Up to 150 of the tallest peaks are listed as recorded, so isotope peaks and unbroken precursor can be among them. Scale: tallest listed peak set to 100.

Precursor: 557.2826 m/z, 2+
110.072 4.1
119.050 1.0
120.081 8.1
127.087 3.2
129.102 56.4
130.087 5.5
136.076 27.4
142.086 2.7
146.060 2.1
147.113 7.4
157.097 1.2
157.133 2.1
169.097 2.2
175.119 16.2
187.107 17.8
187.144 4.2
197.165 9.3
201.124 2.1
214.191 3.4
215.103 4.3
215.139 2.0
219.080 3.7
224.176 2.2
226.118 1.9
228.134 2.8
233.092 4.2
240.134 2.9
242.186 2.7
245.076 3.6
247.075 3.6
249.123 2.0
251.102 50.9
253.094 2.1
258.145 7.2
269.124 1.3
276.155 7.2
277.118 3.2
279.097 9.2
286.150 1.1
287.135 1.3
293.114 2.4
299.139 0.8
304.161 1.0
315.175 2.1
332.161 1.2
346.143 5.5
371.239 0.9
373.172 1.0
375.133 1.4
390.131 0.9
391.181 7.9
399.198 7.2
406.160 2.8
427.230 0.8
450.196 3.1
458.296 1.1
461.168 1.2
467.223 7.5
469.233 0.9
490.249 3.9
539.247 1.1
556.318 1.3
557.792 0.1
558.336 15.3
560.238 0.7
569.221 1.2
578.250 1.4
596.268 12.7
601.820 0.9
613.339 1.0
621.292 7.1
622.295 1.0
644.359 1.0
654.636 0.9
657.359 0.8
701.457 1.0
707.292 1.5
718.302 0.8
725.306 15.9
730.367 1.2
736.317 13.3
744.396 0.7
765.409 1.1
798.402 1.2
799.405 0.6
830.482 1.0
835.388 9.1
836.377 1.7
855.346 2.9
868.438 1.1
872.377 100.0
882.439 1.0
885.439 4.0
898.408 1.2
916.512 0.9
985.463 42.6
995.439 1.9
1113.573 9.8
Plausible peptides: {"KIFEEYER": "99%"}
Modifications: none | Calculated mass: 1112.5502 Da | Error: +0.4 ppm | Intensity explained: 43% | Bonds covered: 7 of 7 | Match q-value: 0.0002 | Source protein: Annexin (LOC409533, A0A7M7TFN0) | Taxon: Apis mellifera | Order not fixed by the main ion series: none
Peaks accounted for:
* 175.119 = y1
* 304.161 = y2
* 467.223 = y3
* 596.268 = y4
* 725.306 = y5
* 872.377 = y6
* 985.463 = y7
* 242.186 = b2
* 286.150 = y2-18
* 287.135 = y2-17
* 450.196 = y3-17
* 855.346 = y6-17
* 224.176 = b2-18
* 214.191 = a2
* 249.123 = int FE-28
* 277.118 = int FE
* 293.114 = int EY
* 406.160 = int FEE
* 569.221 = int FEEY
* 120.081 = Imm-F
* 136.076 = Imm-Y
Likely interfering peptide: DYVDMVDEK, 2+, precursor 557.24. Ions: y1 147.113, y2 276.155, b2 279.097, y3 391.181, y4 490.249, y5 621.292, y6 736.317, y7 835.388

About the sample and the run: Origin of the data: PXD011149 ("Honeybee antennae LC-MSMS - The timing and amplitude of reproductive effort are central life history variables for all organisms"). The biological source of the sample is Apis mellifera. Enzyme: trypsin. Acquisition was done on Q Exactive.